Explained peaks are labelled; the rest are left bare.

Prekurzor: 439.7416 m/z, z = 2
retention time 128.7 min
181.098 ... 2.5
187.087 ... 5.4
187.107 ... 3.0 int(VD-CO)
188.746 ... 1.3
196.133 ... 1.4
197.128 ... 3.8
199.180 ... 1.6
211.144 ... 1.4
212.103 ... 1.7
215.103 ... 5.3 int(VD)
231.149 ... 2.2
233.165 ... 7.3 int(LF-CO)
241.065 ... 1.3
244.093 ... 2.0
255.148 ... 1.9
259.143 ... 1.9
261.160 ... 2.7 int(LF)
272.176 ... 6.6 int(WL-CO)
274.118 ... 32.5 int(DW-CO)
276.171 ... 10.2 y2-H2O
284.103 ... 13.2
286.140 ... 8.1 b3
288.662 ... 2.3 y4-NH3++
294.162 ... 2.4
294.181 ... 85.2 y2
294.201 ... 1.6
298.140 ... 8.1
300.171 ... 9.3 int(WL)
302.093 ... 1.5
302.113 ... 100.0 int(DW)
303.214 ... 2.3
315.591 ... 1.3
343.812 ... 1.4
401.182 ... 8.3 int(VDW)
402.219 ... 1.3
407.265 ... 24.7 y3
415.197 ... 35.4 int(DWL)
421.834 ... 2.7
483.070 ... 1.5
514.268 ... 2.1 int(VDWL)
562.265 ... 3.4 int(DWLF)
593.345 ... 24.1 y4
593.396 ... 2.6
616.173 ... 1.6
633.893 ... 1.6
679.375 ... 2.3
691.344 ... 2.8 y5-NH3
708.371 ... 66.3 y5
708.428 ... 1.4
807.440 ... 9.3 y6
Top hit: AVDWLFK (confidence 99%)
Chemical formula: C44H63N9O10
Calculated monoisotopic mass: 877.4698 Da
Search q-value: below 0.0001
Protein: Uncharacterized protein (CT0281, Q8KFP1)
Location: 96-102
Species: Chlorobaculum tepidum
Residues the ladder does not order: F6-K7

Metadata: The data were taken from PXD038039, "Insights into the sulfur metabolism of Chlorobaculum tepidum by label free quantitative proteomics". Source species: Chlorobaculum tepidum TLS. The sample: material: whole cell lysate; time: 40 hours post incubation. The enzyme used for digestion was trypsin. Fragmentation | HCD.